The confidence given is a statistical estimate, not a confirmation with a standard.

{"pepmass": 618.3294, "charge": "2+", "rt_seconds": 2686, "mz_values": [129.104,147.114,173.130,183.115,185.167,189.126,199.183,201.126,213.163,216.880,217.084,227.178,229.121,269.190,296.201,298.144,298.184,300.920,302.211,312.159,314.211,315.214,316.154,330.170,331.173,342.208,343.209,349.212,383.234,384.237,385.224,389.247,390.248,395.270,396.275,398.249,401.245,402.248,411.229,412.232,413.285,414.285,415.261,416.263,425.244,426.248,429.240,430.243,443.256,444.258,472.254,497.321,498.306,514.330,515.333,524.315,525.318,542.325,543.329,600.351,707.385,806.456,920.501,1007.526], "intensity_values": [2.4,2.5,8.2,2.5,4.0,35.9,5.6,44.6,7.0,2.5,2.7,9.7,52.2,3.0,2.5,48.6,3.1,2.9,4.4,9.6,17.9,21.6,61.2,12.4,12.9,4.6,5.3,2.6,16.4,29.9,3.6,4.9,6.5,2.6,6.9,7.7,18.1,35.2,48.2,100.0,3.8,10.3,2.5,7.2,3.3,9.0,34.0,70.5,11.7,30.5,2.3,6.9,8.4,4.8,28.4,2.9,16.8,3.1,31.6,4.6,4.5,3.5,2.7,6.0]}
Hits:
  N[Deamidated]LSNVQVMTTK, 98%
Formula: C51H90N14O19S
Calculated mass: 1234.6227 Da
Precursor mass error: +17.4 ppm
Matched intensity: 24%
Bonds covered: 6 of 10
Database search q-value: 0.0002
Order not fixed by the main ion series: N1-L2, Q6-M8
Ions assigned:
- 147.11: y1
- 349.21: y3
- 707.39: y6
- 806.46: y7
- 920.50: y8
- 1007.53: y9
- 229.12: b2
- 316.15: b3
- 129.10: y1-H2O
- 298.14: b3-H2O
- 201.13: a2

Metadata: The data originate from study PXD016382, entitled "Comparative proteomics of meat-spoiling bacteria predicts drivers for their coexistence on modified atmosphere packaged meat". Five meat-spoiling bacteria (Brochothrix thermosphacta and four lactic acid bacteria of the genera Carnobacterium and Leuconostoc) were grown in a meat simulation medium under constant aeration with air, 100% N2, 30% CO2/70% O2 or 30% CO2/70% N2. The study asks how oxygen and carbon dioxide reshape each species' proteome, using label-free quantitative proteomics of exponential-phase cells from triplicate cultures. The sample: material: bacterial cells; medium: meat simulation medium; time: exponential growth phase. Proteins were cut into peptides with trypsin. Instrument used: Q Exactive HF-X. Fragmentation used: HCD.